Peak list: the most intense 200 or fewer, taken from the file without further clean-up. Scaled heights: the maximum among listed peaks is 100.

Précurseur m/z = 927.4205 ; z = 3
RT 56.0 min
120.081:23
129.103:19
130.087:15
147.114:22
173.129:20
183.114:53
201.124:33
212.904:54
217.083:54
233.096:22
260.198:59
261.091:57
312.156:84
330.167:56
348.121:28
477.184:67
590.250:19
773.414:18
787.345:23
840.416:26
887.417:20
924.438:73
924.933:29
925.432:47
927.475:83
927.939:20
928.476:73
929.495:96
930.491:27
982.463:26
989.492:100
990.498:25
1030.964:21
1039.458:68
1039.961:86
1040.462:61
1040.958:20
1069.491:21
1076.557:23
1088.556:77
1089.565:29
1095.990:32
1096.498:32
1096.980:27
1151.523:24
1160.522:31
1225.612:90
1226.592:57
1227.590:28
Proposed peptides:
1. ISEMEIDDGC[+57.0215]YELHVTDENGNVLK	0.99
PTMs: carbamidomethylation on C10 | Molecular formula: C116H182N30O45S2 | Calculated monoisotopic mass: 2779.2317 Da | Matched intensity: 68% | Cleavages seen: 12 of 23 | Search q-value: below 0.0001 | Protein: PepSY domain-containing protein (BruAb1_1622, Q57BP2) | Protein positions: 49-72 | Taxon: Brucella abortus | Precursor neutral mass: 2779.240 Da
Assignments:
* 147.114 = y1
* 260.198 = y2
* 773.414 = y7
* 989.492 = y9
* 1088.556 = y10
* 1225.612 = y11
* 924.438 = y16^2
* 1039.458 = y18^2
* 1095.990 = y19^2
* 1160.522 = y20^2
* 201.124 = b2
* 330.167 = b3
* 590.250 = b5
* 129.103 = y1-H2O
* 130.087 = y1-NH3
* 887.417 = y15-NH3^2
* 1030.964 = y18-NH3^2
* 1151.523 = y20-H2O^2
* 183.114 = b2-H2O
* 312.156 = b3-H2O
* 173.129 = a2
* 217.083 = int SE
* 233.096 = int EM-CO
* 261.091 = int EM
* 348.121 = int SEM
* 924.933 = y16^2+i
* 925.432 = y16^2+2i
* 990.498 = y9+i
* 1039.961 = y18^2+i
* 1040.462 = y18^2+2i
* 1040.958 = y18^2+3i
* 1089.565 = y10+i
* 1096.498 = y19^2+i

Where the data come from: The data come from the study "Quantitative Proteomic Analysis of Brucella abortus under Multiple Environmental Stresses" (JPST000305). Sample species: Brucella abortus. Sample details: strain: 104-M; material: cells. Peptides were produced with trypsin as the protease. Acquisition was done on Q Exactive.